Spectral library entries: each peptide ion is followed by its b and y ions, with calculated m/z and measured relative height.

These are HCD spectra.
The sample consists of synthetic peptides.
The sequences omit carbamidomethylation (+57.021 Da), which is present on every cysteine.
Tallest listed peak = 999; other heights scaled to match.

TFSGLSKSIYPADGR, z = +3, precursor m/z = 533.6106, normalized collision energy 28
1093.564: 20 "y10+", 1084.567: 20 "b10+", 1006.532: 20 "y9+",
921.504: 70 "b9+", 878.437: 140 "y8+", 808.420: 60 "b8+",
791.405: 50 "y7+", 749.388: 50 "y14++", 721.388: 10 "b7+",
678.321: 170 "y6+", 675.854: 999 "y13++", 632.338: 120 "y12++",
603.828: 20 "y11++", 547.285: 60 "y10++", 515.257: 559 "y5+",
503.769: 30 "y9++", 418.204: 50 "y4+", 347.167: 20 "y3+",
339.664: 50 "y6++", 336.155: 20 "b3+", 258.132: 220 "y5++",
249.123: 190 "b2+", 232.140: 150 "y2+"

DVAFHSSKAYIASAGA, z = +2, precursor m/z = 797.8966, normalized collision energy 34
1290.648: 70 "b12+", 1219.611: 130 "b11+", 1162.585: 90 "y12+",
1106.526: 240 "b10+", 1025.526: 60 "y11+", 943.463: 220 "b9+",
938.494: 40 "y10+", 872.426: 160 "b8+", 851.462: 30 "y9+",
744.331: 170 "b7+", 724.862: 30 "b14++", 689.344: 70 "b13++",
657.299: 300 "b6+", 655.330: 30 "y13++", 652.330: 40 "y7+",
645.828: 110 "b12++", 610.309: 130 "b11++", 581.796: 60 "y12++",
570.267: 470 "b5+", 553.767: 190 "b10++", 489.267: 160 "y6+",
472.235: 160 "b9++", 436.717: 20 "b8++", 433.208: 120 "b4+",
376.183: 150 "y5+", 305.146: 250 "y4+", 286.140: 949 "b3+",
218.114: 380 "y3+", 215.103: 999 "b2+", 147.076: 569 "y2+"

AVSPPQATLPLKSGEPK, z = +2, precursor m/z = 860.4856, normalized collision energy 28
1476.806: 30 "b15+", 1462.826: 20 "y14+", 1365.774: 90 "y13+",
1140.662: 40 "y11+", 1069.625: 50 "y10+", 968.578: 20 "y9+",
865.478: 20 "b9+", 855.493: 100 "y8+", 775.433: 340 "y15++",
731.917: 999 "y14++", 683.390: 60 "y13++", 651.346: 20 "b7+",
645.357: 10 "y6+", 517.262: 20 "y5+", 258.145: 20 "b3+",
244.166: 100 "y2+", 171.113: 20 "b2+"

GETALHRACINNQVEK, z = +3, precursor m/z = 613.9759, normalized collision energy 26
847.407: 400 "b15++", 827.428: 999 "y14++", 782.886: 699 "b14++",
776.904: 899 "y13++", 741.386: 999 "y12++", 733.352: 599 "b13++",
684.844: 999 "y11++", 616.314: 200 "y10++", 359.156: 100 "b4+",
288.119: 200 "b3+", 276.155: 200 "y2+", 187.071: 400 "b2+",
147.113: 400 "y1+"

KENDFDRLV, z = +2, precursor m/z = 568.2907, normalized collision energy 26
1007.479: 999 "y8+", 905.411: 10 "b7+", 878.437: 869 "y7+",
764.394: 180 "y6+", 749.310: 150 "b6+", 649.367: 480 "y5+",
634.283: 30 "b5+", 509.751: 290 "b8++", 502.298: 120 "y4+",
487.215: 260 "b4+", 453.209: 180 "b7++", 387.271: 270 "y3+",
372.188: 50 "b3+", 258.145: 100 "b2+", 231.170: 40 "y2+",
118.086: 40 "y1+"

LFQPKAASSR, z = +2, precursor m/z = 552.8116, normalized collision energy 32
991.532: 10 "y9+", 844.464: 130 "y8+", 716.405: 999 "y7+",
619.352: 70 "y6+", 496.270: 110 "y9++", 491.257: 110 "y5+",
422.735: 40 "y8++", 420.220: 50 "y4+", 389.218: 80 "b3+",
358.706: 140 "y7++", 349.183: 20 "y3+", 310.180: 20 "y6++",
261.160: 150 "b2+", 175.119: 30 "y1+"

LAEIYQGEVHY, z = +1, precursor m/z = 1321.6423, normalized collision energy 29
1208.558: 40 "y10+", 1140.568: 579 "b10+", 1137.521: 90 "y9+",
1008.479: 180 "y8+", 1003.509: 320 "b9+", 904.441: 430 "b8+",
895.394: 400 "y7+", 775.398: 140 "b7+", 732.331: 250 "y6+",
718.377: 180 "b6+", 604.273: 739 "y5+", 590.318: 190 "b5+",
547.251: 140 "y4+", 427.255: 280 "b4+", 418.208: 400 "y3+",
319.140: 999 "y2+", 314.171: 509 "b3+", 185.128: 100 "b2+"

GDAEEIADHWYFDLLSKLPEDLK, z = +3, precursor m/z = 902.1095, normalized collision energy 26
1775.791: 129 "b15+", 1662.707: 150 "b14+", 1580.857: 64 "y13+",
1549.623: 279 "b13+", 1417.794: 75 "y12+", 1287.528: 140 "b11+",
1279.608: 150 "b22++", 1266.636: 54 "y21++", 1231.118: 311 "y20++",
1223.066: 999 "b21++", 1166.597: 354 "y19++", 1165.552: 97 "b20++",
1155.698: 54 "y10+", 1124.464: 107 "b10+", 1102.075: 451 "y18++",
1052.505: 483 "b18++", 1045.533: 741 "y17++", 1042.614: 279 "y9+",
1010.015: 365 "y16++", 995.963: 86 "b17++", 952.501: 301 "y15++",
938.385: 75 "b9+", 929.530: 806 "y8+", 888.399: 64 "b15++",
883.972: 86 "y14++", 842.498: 269 "y7+", 831.857: 215 "b14++",
790.932: 86 "y13++", 775.315: 419 "b13++", 714.403: 430 "y6+",
709.401: 107 "y12++", 686.299: 107 "b7+", 644.267: 75 "b11++",
635.866: 54 "y11++", 615.262: 118 "b6+", 601.319: 677 "y5+",
578.353: 354 "y10++", 521.811: 118 "y9++", 502.178: 258 "b5+",
465.269: 150 "y8++", 421.753: 43 "y7++", 375.224: 75 "y3+",
373.135: 150 "b4+", 260.197: 967 "y2+", 244.093: 161 "b3+",
173.056: 43 "b2+", 147.113: 279 "y1+"

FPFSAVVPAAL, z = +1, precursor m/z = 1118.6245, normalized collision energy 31
987.530: 30 "b10+", 916.493: 20 "b9+", 748.403: 370 "b7+",
649.334: 999 "b6+", 550.266: 370 "b5+", 479.229: 130 "b4+",
470.297: 150 "y5+", 392.197: 160 "b3+", 371.229: 390 "y4+",
274.176: 20 "y3+", 245.128: 250 "b2+", 203.139: 20 "y2+"